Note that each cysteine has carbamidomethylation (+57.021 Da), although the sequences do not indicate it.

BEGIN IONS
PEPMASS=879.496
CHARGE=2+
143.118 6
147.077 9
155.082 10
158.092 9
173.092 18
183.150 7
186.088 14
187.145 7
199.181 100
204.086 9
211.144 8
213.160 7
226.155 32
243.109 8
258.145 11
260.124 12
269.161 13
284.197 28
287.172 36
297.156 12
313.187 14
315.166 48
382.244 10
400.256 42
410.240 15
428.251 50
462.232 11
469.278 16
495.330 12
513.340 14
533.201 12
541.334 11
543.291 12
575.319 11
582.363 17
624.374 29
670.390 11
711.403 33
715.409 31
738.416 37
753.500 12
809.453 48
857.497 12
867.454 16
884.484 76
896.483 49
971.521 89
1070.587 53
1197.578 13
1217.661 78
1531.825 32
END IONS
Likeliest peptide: IIGSGIFVSPKGVLENAG (fairly confident)
Molecular formula: C80H132N20O24
Share of listed intensity explained: 64%
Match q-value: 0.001
Order taken from the database: S4-G5, P10-N16, A17-G18
Ion assignments:
a2 199.181
y10 971.521
y12 1217.661
y9 884.484
y11 1070.587
b5 428.251
int IGSG 315.166
a5 400.256
y16 1531.825
int PK 226.155
int PKGVLE 624.374
b3 284.197
y9-NH3 867.454
b5-H2O 410.240
a6 513.340
int NA 186.088
int SPK 313.187
int PKGVL 495.330
b7-H2O 670.390
b6 541.334
int IGS 258.145
int PKGV 382.244
y2 147.077
int NA-CO 158.092
y3-H2O 243.109
int VL 213.160

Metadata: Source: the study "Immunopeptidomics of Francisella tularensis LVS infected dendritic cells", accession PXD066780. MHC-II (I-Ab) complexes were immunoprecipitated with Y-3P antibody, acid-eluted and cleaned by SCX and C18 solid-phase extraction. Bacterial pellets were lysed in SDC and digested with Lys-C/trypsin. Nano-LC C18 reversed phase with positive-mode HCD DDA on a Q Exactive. The peptides went into the measurement without being digested by a protease. The peptides were measured on Q Exactive.